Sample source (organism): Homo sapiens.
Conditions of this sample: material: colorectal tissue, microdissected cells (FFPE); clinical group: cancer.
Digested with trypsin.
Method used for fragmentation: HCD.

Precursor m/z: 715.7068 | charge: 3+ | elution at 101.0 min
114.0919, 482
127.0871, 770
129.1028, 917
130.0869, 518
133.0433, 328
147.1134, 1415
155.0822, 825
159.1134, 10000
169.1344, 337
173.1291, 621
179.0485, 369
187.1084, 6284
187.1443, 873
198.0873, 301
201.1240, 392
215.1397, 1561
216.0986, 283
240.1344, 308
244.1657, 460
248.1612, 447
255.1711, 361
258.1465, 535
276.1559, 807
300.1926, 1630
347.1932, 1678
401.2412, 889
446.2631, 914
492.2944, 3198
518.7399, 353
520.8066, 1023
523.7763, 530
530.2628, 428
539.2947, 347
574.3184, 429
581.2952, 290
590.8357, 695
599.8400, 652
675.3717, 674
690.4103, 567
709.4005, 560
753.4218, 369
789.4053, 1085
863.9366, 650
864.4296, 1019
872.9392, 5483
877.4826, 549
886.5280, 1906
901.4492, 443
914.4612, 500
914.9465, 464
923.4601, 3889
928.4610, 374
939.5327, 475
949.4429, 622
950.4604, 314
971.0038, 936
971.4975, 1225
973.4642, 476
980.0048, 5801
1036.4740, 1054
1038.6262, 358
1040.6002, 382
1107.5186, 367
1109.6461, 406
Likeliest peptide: SVLTPLRGDVASC[Carbamidomethyl]NTQVAEK
Confidence in the match: 99%
PTMs: carbamidomethylation on C13
Theoretical neutral mass: 2144.0896 Da
Intensity explained: 75%
Backbone bonds with an ion: 14 of 19
Species: Homo sapiens
Precursor neutral mass: 2144.099 Da
Order not fixed by the main ion series: S1-V2, P5-D9
Explained peaks: 147.1134 y1, 276.1559 y2, 347.1932 y3, 446.2631 y4, 574.3184 y5, 675.3717 y6, 789.4053 y7, 949.4429 y8, 1036.4740 y9, 518.7399 y9^2+, 1107.5186 y10, 872.9392 y16^2+, 923.4601 y17^2+, 980.0048 y18^2+, 187.1084 b2, 300.1926 b3, 401.2412 b4, 939.5327 b9, 1109.6461 b11, 129.1028 y1-18, 130.0869 y1-17, 258.1465 y2-18, 863.9366 y16-18^2+, 864.4296 y16-17^2+, 914.4612 y17-18^2+, 914.9465 y17-17^2+, 971.0038 y18-18^2+, 971.4975 y18-17^2+, 159.1134 a2, 187.1443 int. LT-28, 198.0873 int. NT-18, 215.1397 int. LT, 216.0986 int. NT, 539.2947 int. PLRGD, 133.0433 imm. C(cam)